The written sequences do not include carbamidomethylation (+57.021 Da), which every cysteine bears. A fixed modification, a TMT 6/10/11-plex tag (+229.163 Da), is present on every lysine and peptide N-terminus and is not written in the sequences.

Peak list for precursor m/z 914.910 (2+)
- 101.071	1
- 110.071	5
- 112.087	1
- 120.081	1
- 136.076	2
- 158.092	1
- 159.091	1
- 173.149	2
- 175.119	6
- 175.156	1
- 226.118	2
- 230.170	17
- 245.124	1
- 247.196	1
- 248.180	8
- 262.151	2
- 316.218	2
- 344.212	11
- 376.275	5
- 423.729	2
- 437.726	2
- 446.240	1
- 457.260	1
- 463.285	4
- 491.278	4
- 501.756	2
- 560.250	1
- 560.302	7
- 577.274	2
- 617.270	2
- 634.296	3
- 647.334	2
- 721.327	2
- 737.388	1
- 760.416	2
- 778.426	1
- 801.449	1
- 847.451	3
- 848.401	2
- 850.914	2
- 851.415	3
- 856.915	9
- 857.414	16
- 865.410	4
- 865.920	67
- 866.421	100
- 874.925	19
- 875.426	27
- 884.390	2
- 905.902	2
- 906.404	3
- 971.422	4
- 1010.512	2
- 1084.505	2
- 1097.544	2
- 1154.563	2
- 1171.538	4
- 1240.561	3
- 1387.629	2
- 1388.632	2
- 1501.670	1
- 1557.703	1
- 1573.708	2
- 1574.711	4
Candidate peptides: {"NFS[Phospho]SLSYSGPSMSR": "confident"}
Molecular formula: C72[13C]4H119N19[15N]O28PS
Share of listed intensity explained: 68%
Bonds covered: 11 of 13
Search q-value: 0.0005
From protein: Keratin, type II cytoskeletal 8 (krt8, Q6NWF6)
Order taken from the database: P10-M12
Assignments:
112.087: immonium R-NH3
120.081: immonium F
136.076: immonium Y
158.092: y(1)-NH3
175.119: y(1)
230.170: cleaved tag
245.124: y(2)-NH3
262.151: y(2)
316.218: a(1)
344.212: b(1)
463.285: a(2)
491.278: b(2)
560.250: y(5)-NH3
560.302: b(3)-H3PO4
577.274: y(5)
617.270: y(6)-NH3
634.296: y(6)
647.334: b(4)-H3PO4
721.327: y(7)
760.416: b(5)-H3PO4
847.451: b(6)-H3PO4
865.920: p-H3PO4^2
866.421: p-H3PO4^2 M+1
884.390: y(8)
905.902: p-H2O^2
906.404: p-H2O^2 M+1
971.422: y(9)
1010.512: b(7)-H3PO4
1084.505: y(10)
1097.544: b(8)-H3PO4
1154.563: b(9)-H3PO4
1171.538: y(11)
1240.561: y(12)-H3PO4
1387.629: y(13)-H3PO4
1388.632: y(13)-H3PO4 M+1

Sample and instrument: Origin (species): Danio rerio. Sample conditions: material: liver; extract: IMAC phosphopeptide enrichment; tmt mix: wild type and elovl6 knockout livers. The proteins underwent trypsin digestion. How were the spectra acquired? On Q Exactive Plus, using HCD.